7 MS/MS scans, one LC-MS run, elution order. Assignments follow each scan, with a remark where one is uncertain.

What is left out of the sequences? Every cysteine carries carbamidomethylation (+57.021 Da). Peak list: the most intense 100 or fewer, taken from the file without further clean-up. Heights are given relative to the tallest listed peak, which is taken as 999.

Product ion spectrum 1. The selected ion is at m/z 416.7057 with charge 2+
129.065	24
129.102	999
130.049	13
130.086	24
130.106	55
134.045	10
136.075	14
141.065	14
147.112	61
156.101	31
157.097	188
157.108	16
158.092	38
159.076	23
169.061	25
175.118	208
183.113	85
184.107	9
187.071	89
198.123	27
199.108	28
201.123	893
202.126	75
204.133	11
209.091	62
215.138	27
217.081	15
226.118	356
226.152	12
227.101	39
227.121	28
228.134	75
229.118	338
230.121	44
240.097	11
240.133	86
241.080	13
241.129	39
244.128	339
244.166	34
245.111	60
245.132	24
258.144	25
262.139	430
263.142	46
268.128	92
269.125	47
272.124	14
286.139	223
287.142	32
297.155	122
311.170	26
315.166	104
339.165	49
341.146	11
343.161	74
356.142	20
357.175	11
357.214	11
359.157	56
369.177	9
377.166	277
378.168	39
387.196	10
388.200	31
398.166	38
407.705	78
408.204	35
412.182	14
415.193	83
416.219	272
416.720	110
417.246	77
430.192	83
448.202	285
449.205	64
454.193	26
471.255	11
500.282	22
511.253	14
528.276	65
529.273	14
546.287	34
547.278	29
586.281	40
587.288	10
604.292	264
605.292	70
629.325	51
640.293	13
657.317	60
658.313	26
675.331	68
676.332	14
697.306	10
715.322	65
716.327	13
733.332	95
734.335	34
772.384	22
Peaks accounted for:
- 134.045: y1 +D
- 262.139: y2 +K
- 377.166: y3 +D
- 448.202: y4 +A
- 604.292: y6 +GV
- 733.332: y7 +E
- 229.118: b2 +VE
- 286.139: b3 +G
- 244.128: y2-H2O
- 245.111: y2-NH3
- 359.157: y3-H2O
- 430.192: y4-H2O
- 586.281: y6-H2O
- 715.322: y7-H2O
- 268.128: b3-H2O
- 201.123: a2
- 258.144: a3
- 129.102: internal-GV-CO
- 157.097: internal-GV
- 159.076: internal-EG-CO
- 169.061: internal-EG-H2O
- 187.071: internal-EG
- 228.134: internal-GVA
- 315.166: internal-ADK
- 343.161: internal-GVAD
- 357.175: internal-EGVA
- 130.106: internal-GV-CO iso1
- 202.126: a2 iso1
- 230.121: b2 iso1
- 245.132: y2-H2O iso1
- 263.142: y2 iso1
- 287.142: b3 iso1
- 378.168: y3 iso1
- 449.205: y4 iso1
- 587.288: y6-H2O iso1
- 605.292: y6 iso1
- 716.327: y7-H2O iso1
- 734.335: y7 iso1
Candidate sequences:
* VEGVADKD [99%]
PTMs: none | Calculated monoisotopic mass: 831.3974 Da | Mass error: -0.7 ppm

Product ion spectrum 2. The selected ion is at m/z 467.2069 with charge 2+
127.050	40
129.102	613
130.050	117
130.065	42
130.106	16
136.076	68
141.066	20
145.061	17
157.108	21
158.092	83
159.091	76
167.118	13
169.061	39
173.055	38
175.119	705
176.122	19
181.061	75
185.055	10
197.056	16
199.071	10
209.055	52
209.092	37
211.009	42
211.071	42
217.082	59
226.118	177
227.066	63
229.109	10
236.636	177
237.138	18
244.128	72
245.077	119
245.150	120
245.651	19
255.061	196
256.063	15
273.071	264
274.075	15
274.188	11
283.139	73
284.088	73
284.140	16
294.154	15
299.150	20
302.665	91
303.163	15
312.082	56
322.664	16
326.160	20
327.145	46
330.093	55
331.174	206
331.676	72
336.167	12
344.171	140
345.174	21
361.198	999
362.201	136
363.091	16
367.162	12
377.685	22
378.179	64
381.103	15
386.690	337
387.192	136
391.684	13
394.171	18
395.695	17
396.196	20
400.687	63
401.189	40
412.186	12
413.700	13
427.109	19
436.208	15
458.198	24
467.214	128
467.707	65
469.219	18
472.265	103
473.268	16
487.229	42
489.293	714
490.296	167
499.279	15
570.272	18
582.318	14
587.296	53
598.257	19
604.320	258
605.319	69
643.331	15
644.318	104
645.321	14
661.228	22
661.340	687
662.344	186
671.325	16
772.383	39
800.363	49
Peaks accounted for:
- 175.119: y1 +R
- 361.198: y2 +W
- 489.293: y3 +K
- 604.320: y4 +D
- 302.665: y4++
- 661.340: y5 +G
- 331.174: y5++
- 395.695: y6++ +E
- 273.071: b2 +[Formyl]-DE
- 330.093: b3 +G
- 157.108: y1-H2O
- 158.092: y1-NH3
- 344.171: y2-NH3
- 472.265: y3-NH3
- 587.296: y4-NH3
- 294.154: y4-NH3++
- 643.331: y5-H2O
- 644.318: y5-NH3
- 322.664: y5-NH3++
- 386.690: y6-H2O++
- 255.061: b2-H2O
- 312.082: b3-H2O
- 427.109: b4-H2O
- 245.077: a2
- 458.198: precursor-H2O++
- 145.061: internal-GD-CO
- 173.055: internal-GD
- 244.128: internal-DK
- 487.229: internal-GDKW
- 159.091: W immonium
- 176.122: y1 iso1
- 256.063: b2-H2O iso1
- 274.075: b2 iso1
- 303.163: y4++ iso1
- 331.676: y5++ iso1
- 345.174: y2-NH3 iso1
- 362.201: y2 iso1
- 387.192: y6-H2O++ iso1
- 473.268: y3-NH3 iso1
- 490.296: y3 iso1
- 605.319: y4 iso1
- 645.321: y5-NH3 iso1
- 662.344: y5 iso1
Candidate sequences:
* [Formyl]-DEGDKWR [90%]
PTMs: formylation on the N-terminus | Calculated monoisotopic mass: 932.3988 Da | Mass error: +0.5 ppm

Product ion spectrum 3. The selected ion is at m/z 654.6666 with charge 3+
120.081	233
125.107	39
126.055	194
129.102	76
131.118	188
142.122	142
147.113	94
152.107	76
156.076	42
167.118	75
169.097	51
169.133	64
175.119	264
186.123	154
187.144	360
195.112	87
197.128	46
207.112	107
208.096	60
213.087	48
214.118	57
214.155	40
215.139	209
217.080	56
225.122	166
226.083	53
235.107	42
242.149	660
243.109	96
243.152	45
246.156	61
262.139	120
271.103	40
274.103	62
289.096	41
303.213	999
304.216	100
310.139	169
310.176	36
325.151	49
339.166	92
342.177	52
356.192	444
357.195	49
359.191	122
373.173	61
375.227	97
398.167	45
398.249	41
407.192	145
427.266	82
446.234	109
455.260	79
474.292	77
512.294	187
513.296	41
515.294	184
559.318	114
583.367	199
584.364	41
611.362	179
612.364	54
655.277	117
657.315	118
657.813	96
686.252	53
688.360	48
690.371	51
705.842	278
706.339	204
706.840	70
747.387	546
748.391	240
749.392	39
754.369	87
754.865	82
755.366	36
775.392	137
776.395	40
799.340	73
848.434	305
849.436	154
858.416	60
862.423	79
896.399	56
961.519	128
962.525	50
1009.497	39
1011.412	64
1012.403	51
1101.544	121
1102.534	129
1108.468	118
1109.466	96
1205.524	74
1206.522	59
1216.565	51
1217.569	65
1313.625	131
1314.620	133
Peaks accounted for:
- 175.119: y1 +R
- 303.213: y2 +K
- 515.294: y4 +PD
- 1101.544: y9
- 1216.565: y10 +N[Deamidated]
- 1313.625: y11 +P
- 657.315: y11++
- 705.842: y12++ +P
- 754.369: y13++ +P
- 242.149: b2 +LQ
- 356.192: b3 +N
- 455.260: b4 +V
- 225.122: b2-NH3
- 339.166: b3-NH3
- 214.155: a2
- 427.266: a4
- 310.139: internal-PPN[Deamidated]
- 342.177: internal-QNV
- 398.167: internal-PN[Deamidated]GQ
- 407.192: internal-PPPN[Deamidated]
- 686.252: internal-PN[Deamidated]GQCQ
- 243.152: b2 iso1
- 304.216: y2 iso1
- 357.195: b3 iso1
- 657.813: y11++ iso1
- 706.339: y12++ iso1
- 706.840: y12++ iso2
- 754.865: y13++ iso1
- 755.366: y13++ iso2
- 1217.569: y10 iso1
- 1314.620: y11 iso1
Candidate sequences:
* LQNVPPPN[Deamidated]GQCQIPDKR [85%]
* LQNVPPPNGQ[Deamidated]CQIPDKR [10%]
The peaks do not settle the modification site.
PTMs: deamidation on N8 | Calculated monoisotopic mass: 1960.9789 Da | Mass error: -0.5 ppm

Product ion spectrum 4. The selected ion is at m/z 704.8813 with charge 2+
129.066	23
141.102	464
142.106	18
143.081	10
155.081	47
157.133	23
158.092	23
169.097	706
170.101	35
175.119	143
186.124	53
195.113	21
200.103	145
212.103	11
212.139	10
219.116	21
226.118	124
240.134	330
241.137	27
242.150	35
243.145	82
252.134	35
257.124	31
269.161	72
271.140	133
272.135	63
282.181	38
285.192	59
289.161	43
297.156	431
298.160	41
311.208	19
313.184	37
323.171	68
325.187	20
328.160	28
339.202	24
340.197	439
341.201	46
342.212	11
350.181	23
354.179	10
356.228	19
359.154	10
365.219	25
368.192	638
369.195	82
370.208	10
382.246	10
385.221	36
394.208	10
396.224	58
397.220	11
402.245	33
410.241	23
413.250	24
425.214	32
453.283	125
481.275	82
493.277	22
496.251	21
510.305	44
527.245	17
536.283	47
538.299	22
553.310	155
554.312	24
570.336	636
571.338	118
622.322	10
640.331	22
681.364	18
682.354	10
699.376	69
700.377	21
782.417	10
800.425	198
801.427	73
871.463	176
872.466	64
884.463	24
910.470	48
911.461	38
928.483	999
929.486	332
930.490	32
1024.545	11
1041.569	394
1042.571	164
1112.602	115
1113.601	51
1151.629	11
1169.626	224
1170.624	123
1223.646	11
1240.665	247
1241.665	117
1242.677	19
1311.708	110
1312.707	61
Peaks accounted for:
- 175.119: y1 +R
- 289.161: y2 +N
- 402.245: y3 +L
- 570.336: y5 +PA
- 699.376: y6 +E
- 800.425: y7 +T
- 871.463: y8 +A
- 928.483: y9 +G
- 1041.569: y10 +I
- 1112.602: y11 +A
- 1169.626: y12 +G
- 1240.665: y13 +A
- 1311.708: y14 +A
- 169.097: b2 +PA
- 240.134: b3 +A
- 297.156: b4 +G
- 368.192: b5 +A
- 481.275: b6 +I
- 538.299: b7 +G
- 158.092: y1-NH3
- 272.135: y2-NH3
- 385.221: y3-NH3
- 553.310: y5-NH3
- 681.364: y6-H2O
- 682.354: y6-NH3
- 782.417: y7-H2O
- 910.470: y9-H2O
- 911.461: y9-NH3
- 1024.545: y10-NH3
- 1223.646: y13-NH3
- 350.181: b5-H2O
- 141.102: a2
- 212.139: a3
- 269.161: a4
- 340.197: a5
- 453.283: a6
- 510.305: a7
- 129.066: internal-AG
- 143.081: internal-AA
- 200.103: internal-AAG
- 242.150: internal-GAI
- 271.140: internal-AAGA
- 282.181: internal-PAL
- 313.184: internal-AGAI
- 359.154: internal-GATE
- 396.224: internal-PALN
- 142.106: a2 iso1
- 170.101: b2 iso1
- 241.137: b3 iso1
- 298.160: b4 iso1
- 341.201: a5 iso1
- 369.195: b5 iso1
- 554.312: y5-NH3 iso1
- 571.338: y5 iso1
- 700.377: y6 iso1
- 801.427: y7 iso1
- 872.466: y8 iso1
- 929.486: y9 iso1
- 930.490: y9 iso2
- 1042.571: y10 iso1
- 1113.601: y11 iso1
- 1170.624: y12 iso1
- 1241.665: y13 iso1
- 1242.677: y13 iso2
- 1312.707: y14 iso1
Candidate sequences:
* PAAGAIGATEPALNR [99%]
PTMs: none | Calculated monoisotopic mass: 1407.7470 Da | Mass error: +0.7 ppm

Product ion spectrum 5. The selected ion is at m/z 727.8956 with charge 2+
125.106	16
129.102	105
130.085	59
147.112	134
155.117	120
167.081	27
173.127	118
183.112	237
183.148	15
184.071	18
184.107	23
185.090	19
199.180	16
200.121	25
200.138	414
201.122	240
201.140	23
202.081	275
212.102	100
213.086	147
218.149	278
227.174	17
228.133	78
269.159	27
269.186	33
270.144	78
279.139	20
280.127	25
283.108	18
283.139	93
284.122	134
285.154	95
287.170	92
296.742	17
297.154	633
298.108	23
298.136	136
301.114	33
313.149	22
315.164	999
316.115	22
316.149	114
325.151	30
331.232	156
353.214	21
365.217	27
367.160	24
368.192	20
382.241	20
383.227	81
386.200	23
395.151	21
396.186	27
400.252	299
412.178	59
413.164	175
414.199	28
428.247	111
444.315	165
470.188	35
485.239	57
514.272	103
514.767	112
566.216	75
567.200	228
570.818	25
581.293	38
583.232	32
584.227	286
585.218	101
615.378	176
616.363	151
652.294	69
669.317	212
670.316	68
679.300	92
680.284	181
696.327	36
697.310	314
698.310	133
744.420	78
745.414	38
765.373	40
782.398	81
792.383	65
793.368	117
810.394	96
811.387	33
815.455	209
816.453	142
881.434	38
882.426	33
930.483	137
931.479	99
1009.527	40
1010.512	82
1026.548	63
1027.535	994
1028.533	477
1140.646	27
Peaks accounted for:
- 147.112: y1 +K
- 218.149: y2 +A
- 331.232: y3 +I
- 444.315: y4 +L
- 615.378: y6 +GN
- 744.420: y7 +E
- 815.455: y8 +A
- 930.483: y9 +N[Deamidated]
- 1027.535: y10 +P
- 514.272: y10++
- 570.818: y11++ +L
- 201.122: b2 +LS
- 315.164: b3 +N
- 428.247: b4 +L
- 129.102: y1-H2O
- 130.085: y1-NH3
- 200.138: y2-H2O
- 1009.527: y10-H2O
- 1010.512: y10-NH3
- 183.112: b2-H2O
- 297.154: b3-H2O
- 298.136: b3-NH3
- 173.127: a2
- 287.170: a3
- 400.252: a4
- 184.071: internal-SN-H2O
- 185.090: internal-PN[Deamidated]-CO
- 199.180: internal-LI-CO
- 202.081: internal-SN
- 213.086: internal-PN[Deamidated]
- 227.174: internal-LI
- 228.133: internal-NL
- 284.122: internal-PN[Deamidated]A
- 285.154: internal-GNL
- 301.114: internal-EGN
- 413.164: internal-PN[Deamidated]AE
- 414.199: internal-EGNL
- 470.188: internal-PN[Deamidated]AEG
- 584.227: internal-PN[Deamidated]AEGN
- 201.140: y2-H2O iso1
- 816.453: y8 iso1
- 931.479: y9 iso1
- 1028.533: y10 iso1
Candidate sequences:
* LSNLPN[Deamidated]AEGNLIAK [98%]
PTMs: deamidation on N6 | Calculated monoisotopic mass: 1453.7777 Da | Mass error: -0.7 ppm

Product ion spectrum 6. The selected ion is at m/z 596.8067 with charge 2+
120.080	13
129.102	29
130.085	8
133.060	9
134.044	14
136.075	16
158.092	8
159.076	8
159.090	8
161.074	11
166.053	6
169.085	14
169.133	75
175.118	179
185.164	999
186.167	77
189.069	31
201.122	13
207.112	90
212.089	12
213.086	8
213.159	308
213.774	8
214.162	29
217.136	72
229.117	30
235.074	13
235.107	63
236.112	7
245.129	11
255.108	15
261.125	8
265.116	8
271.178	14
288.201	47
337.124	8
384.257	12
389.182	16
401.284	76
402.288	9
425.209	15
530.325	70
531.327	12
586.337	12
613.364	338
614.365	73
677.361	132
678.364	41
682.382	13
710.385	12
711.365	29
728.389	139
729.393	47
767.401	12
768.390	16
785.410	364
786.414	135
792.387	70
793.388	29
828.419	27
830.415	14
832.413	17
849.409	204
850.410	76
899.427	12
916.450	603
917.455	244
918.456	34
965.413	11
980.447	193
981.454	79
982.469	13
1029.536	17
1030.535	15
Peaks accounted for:
- 175.118: y1 +R
- 288.201: y2 +L
- 401.284: y3 +L
- 530.325: y4 +E
- 677.361: y5 +M[Oxidation]
- 792.387: y6 +N[Deamidated]
- 849.409: y7 +G
- 425.209: y7++
- 980.447: y8 +M
- 213.159: b2 +VI
- 158.092: y1-NH3
- 271.178: y2-NH3
- 384.257: y3-NH3
- 613.364: y5-CH4SO
- 728.389: y6-CH4SO
- 785.410: y7-CH4SO
- 916.450: y8-CH4SO
- 1029.536: y9-CH4SO
- 185.164: a2
- 161.074: internal-MG-CO
- 189.069: internal-MG
- 217.136: internal-IM-CO
- 245.129: internal-IM
- 186.167: a2 iso1
- 214.162: b2 iso1
- 402.288: y3 iso1
- 531.327: y4 iso1
- 614.365: y5-CH4SO iso1
- 678.364: y5 iso1
- 729.393: y6-CH4SO iso1
- 786.414: y7-CH4SO iso1
- 793.388: y6 iso1
- 850.410: y7 iso1
- 917.455: y8-CH4SO iso1
- 918.456: y8-CH4SO iso2
- 981.454: y8 iso1
- 1030.535: y9-CH4SO iso1
Candidate sequences:
* VIMGN[Deamidated]M[Oxidation]ELLR [99%]
PTMs: deamidation on N5 and oxidation on M6 | Calculated monoisotopic mass: 1191.5992 Da | Mass error: -0.3 ppm

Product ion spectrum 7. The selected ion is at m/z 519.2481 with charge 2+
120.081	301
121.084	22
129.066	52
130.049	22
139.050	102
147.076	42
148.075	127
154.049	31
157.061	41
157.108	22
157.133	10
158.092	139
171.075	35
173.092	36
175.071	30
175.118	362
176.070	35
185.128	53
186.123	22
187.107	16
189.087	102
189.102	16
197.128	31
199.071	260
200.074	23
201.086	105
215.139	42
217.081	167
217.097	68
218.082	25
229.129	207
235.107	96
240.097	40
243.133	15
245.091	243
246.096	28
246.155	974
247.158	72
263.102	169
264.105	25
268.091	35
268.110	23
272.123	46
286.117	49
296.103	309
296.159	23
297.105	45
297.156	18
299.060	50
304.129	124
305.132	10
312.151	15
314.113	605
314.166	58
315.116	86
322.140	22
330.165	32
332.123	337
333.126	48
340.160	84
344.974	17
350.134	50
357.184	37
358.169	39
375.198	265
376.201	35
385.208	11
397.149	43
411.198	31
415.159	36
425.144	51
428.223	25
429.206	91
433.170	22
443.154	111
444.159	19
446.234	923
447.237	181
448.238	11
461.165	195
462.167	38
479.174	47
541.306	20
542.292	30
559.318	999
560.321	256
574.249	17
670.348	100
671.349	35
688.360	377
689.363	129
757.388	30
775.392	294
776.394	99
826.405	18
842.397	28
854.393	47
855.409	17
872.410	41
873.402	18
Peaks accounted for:
- 175.118: y1 +R
- 246.155: y2 +A
- 375.198: y3 +E
- 446.234: y4 +A
- 559.318: y5 +I
- 688.360: y6 +E
- 775.392: y7 +S
- 176.070: b1 +[Formyl]-F
- 263.102: b2 +S
- 350.134: b3 +S
- 479.174: b4 +E
- 157.108: y1-H2O
- 158.092: y1-NH3
- 229.129: y2-NH3
- 357.184: y3-H2O
- 358.169: y3-NH3
- 428.223: y4-H2O
- 429.206: y4-NH3
- 541.306: y5-H2O
- 542.292: y5-NH3
- 670.348: y6-H2O
- 757.388: y7-H2O
- 245.091: b2-H2O
- 332.123: b3-H2O
- 461.165: b4-H2O
- 574.249: b5-H2O
- 148.075: a1
- 235.107: a2
- 322.140: a3
- 147.076: internal-SS-CO
- 157.061: internal-SS-H2O
- 157.133: internal-IA-CO
- 173.092: internal-AE-CO
- 175.071: internal-SS
- 185.128: internal-IA
- 189.087: internal-SE-CO
- 199.071: internal-SE-H2O
- 201.086: internal-AE
- 215.139: internal-EI-CO
- 217.081: internal-SE
- 243.133: internal-EI
- 272.123: internal-AEA
- 330.165: internal-SEI
- 385.208: internal-IAEA
- 120.081: F immonium
- 121.084: F immonium iso1
- 200.074: internal-SE-H2O iso1
- 218.082: internal-SE iso1
- 246.096: b2-H2O iso1
- 247.158: y2 iso1
- 264.105: b2 iso1
- 333.126: b3-H2O iso1
- 376.201: y3 iso1
- 447.237: y4 iso1
- 448.238: y4 iso2
- 462.167: b4-H2O iso1
- 560.321: y5 iso1
- 671.349: y6-H2O iso1
- 689.363: y6 iso1
- 776.394: y7 iso1
Candidate sequences:
* [Formyl]-FSSEIAEAR [80%]
* FS[Formyl]SEIAEAR [10%]
The peaks do not settle the modification site.

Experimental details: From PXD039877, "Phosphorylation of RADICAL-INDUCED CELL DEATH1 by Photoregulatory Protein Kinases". organism=Arabidopsis thaliana. Experimental condition: material: recombinant GST-RCD1 protein; treatment: in vitro kinase assay with GST-PPK3; extract: TiO2 phosphopeptide enrichment. The digest was prepared with trypsin. Acquired on Q Exactive HF with HCD.